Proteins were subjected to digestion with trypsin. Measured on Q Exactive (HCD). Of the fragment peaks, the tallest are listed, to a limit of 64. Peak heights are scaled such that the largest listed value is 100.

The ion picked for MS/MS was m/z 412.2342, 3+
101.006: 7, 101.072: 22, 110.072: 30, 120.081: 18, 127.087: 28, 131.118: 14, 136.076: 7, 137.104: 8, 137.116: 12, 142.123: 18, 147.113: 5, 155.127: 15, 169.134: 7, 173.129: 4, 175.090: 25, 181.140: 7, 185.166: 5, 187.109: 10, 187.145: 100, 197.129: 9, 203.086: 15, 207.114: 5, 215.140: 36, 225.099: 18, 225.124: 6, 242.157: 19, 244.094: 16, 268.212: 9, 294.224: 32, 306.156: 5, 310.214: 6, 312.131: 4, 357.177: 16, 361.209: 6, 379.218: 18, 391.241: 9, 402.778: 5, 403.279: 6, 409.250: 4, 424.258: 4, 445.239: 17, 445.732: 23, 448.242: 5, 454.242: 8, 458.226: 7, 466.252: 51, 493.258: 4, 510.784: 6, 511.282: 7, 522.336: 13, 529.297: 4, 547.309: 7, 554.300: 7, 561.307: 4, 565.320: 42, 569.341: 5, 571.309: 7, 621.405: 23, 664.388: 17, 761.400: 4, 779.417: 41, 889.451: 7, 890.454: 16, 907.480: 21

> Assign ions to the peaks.
immonium Q 101.072
immonium H 110.072
y1-H2O+ 137.116
y1+ 155.127
internal-VS 187.109
a2+ 187.145
b2-H2O+ 197.129
b2+ 215.140
internal-SH 225.099
y2+ 242.157
internal-QD 244.094
b3-H2O+ 310.214
internal-SHS 312.131
internal-LQD 357.177
y3-H2O+ 361.209
y3+ 379.218
y8-H2O++ 445.239
y8-NH3++ 445.732
y4-H2O+ 448.242
y8++ 454.242
internal-TLQD 458.226
y4+ 466.252
y9++ 510.784
y9++ M+1 511.282
y5-H2O+ 547.309
y10++ 561.307
y5+ 565.320
b5+ 571.309
y6+ 664.388
y7-H2O+ 761.400
y7+ 779.417
y8-NH3+ 890.454
y8+ 907.480

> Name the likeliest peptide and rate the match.
ITLQDVVSHSK[Label:13C(6)15N(2)]
Probability correct: 99%

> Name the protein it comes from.
Ras GTPase-activating-like protein IQGAP1 (IQGAP1, P46940), residues 925 to 935.

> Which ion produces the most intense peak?
Identity of m/z 187.145: a2+ - the first 2 residues (IT), charge 1+, minus CO.

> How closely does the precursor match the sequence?
With a calculated m/z of 412.2342, the error comes to -0.1 ppm.

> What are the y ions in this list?
y1, y2, y3, y4, y5, y6, y7, y8, y9 and y10.